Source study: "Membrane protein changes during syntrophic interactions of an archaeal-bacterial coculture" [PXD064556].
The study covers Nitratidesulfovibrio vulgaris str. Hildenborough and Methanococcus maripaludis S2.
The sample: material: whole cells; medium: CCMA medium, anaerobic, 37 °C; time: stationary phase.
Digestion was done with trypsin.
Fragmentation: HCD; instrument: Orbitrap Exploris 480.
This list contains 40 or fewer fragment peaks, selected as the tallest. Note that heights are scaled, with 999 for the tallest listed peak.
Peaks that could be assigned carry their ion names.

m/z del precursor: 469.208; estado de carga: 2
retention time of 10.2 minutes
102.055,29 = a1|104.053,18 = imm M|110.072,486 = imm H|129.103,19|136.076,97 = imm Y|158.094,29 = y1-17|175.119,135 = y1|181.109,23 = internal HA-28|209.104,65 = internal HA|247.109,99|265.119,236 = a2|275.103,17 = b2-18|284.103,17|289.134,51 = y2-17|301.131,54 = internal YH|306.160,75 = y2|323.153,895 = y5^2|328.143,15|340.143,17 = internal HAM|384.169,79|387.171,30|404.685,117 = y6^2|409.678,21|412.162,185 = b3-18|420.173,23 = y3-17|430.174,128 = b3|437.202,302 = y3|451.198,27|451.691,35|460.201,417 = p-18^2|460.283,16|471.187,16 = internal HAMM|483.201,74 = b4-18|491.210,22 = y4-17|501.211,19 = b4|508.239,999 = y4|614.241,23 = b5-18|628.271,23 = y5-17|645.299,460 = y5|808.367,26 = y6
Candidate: EYHAMMR
Conf.: firm
Modifications: none
Elemental formula: C39H60N12O11S2
Monoisotopic mass: 936.3946 Da
Matched intensity: 93%
Bonds covered: 6 of 6
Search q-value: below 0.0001
Protein match: Uncharacterized protein (DVU_1455, Q72C29)
Protein positions: 92-98
Taxon: Nitratidesulfovibrio vulgaris
Neutral mass: 936.401 Da